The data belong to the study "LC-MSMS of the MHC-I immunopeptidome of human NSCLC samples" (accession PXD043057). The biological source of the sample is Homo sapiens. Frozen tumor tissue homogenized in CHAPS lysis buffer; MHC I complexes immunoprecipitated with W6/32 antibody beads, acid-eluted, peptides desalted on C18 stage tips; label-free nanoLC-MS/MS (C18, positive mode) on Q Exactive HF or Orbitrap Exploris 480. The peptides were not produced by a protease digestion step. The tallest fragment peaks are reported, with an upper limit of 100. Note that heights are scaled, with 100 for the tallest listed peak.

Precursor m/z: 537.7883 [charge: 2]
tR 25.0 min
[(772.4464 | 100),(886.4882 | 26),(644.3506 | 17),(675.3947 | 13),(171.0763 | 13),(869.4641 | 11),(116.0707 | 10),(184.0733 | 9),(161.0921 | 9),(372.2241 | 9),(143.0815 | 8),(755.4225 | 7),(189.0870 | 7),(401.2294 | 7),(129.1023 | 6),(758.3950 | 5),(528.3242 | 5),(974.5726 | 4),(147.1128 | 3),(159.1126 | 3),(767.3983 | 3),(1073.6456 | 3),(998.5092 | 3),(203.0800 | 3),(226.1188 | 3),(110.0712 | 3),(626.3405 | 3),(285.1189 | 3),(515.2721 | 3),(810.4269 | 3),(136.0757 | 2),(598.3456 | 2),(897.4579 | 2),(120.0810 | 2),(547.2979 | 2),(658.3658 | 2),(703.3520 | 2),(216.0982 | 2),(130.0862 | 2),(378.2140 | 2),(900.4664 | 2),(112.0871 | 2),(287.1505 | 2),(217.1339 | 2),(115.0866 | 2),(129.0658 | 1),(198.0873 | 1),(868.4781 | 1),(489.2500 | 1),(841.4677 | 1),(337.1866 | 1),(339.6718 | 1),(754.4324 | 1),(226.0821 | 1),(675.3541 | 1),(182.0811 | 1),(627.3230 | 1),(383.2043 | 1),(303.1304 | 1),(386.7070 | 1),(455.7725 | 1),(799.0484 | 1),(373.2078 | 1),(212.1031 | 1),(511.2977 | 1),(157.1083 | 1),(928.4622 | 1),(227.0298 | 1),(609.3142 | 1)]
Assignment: STNPFRPQK
Confidence in the match: 99%
Other candidates: none in contention
Calculated mass: 1073.5618 Da
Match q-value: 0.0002
Precursor neutral mass: 1073.562 Da
Stretches of unproven order: S1-T2, P7-Q8
Marked peaks: imm R-NH3 = 112.09; imm F = 120.08; y1-H2O = 129.10; y1-NH3 = 130.09; y1 = 147.11; a2 = 161.09; b2-H2O = 171.08; b2 = 189.09; int. TN-H2O = 198.09; int. NP = 212.10; int. TN = 216.10; int. PQ = 226.12; b3-H2O = 285.12; b3 = 303.13; y3 = 372.22; y6-NH3(2+) = 378.21; int. PFR = 401.23; y4-NH3 = 511.30; int. NPFR = 515.27; y4 = 528.32; int. PFRPQ = 626.34; y5-NH3 = 658.37; a6 = 675.35; y5 = 675.39; b6 = 703.35; y6-NH3 = 755.42; y6 = 772.45; y7-NH3 = 869.46; y7 = 886.49; a8 = 900.47; b8 = 928.46